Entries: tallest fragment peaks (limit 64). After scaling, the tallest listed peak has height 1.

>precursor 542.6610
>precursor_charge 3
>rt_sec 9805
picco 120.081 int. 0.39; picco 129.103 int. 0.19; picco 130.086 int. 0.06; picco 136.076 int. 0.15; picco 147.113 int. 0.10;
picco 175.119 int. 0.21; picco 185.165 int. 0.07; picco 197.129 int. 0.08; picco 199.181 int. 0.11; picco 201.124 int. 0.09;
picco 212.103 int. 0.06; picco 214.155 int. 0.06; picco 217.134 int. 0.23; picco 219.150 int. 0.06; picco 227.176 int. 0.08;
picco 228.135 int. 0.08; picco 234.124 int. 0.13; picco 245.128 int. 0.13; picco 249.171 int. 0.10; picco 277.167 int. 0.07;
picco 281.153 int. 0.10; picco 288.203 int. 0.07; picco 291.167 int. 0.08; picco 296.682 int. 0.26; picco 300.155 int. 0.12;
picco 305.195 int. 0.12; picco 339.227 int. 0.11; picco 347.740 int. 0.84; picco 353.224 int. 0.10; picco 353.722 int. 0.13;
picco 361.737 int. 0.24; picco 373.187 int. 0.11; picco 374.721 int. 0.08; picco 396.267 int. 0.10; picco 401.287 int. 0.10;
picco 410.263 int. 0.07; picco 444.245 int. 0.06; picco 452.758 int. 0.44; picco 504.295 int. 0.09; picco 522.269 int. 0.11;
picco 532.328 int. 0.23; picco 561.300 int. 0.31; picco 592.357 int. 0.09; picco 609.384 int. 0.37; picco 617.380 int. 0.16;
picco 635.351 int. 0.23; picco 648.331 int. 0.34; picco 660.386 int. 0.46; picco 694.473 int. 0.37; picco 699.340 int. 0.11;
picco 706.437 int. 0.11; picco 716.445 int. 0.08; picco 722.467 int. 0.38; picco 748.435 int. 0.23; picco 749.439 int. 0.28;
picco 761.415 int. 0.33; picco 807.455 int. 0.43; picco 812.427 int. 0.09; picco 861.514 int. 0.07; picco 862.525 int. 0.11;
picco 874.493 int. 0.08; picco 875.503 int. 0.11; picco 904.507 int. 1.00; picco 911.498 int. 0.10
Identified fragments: 175.119 [y1], 288.203 [y2], 401.287 [y3], 532.328 [y4], 660.386 [y5], 807.455 [y6], 904.507 [y7], 452.758 [y7 2+], 749.439 [y12 2+], 609.384 [b5], 305.195 [b5 2+], 722.467 [b6], 361.737 [b6 2+], 410.263 [b7 2+], 444.245 [y7-NH3 2+], 592.357 [b5-NH3], 296.682 [b5-NH3 2+], 353.224 [b6-NH3 2+], 694.473 [a6], 199.181 [internal LL-CO], 212.103 [internal PN], 217.134 [internal PF-CO], 227.176 [internal LL], 228.135 [internal NI], 245.128 [internal PF], 373.187 [internal PFQ], 120.081 [imm F]
Best hit: KRIPNIPFQMLLR
P(correct): 0.99
Molecular formula: C75H128N22O16S
Calculated mass: 1624.9599 Da
Share of listed intensity explained: 55%
Backbone bonds with an ion: 9 of 12
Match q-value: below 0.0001
Stretches of unproven order: R2-N5
Probable co-eluting peptide: HSSPLLLIISPTTSR [z=3] - 522.269 [b5], 561.300 [y5], 635.351 [b6], 648.331 [y6], 748.435 [b7], 761.415 [y7], 861.514 [b8]

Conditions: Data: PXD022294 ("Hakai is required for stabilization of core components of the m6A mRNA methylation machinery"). Species sampled: Drosophila melanogaster. Experimental condition: strain: S2R+; material: cells; genotype: control knockdown (lacZ dsRNA). The proteins underwent trypsin digestion. Instrument and fragmentation method: Q Exactive Plus, HCD.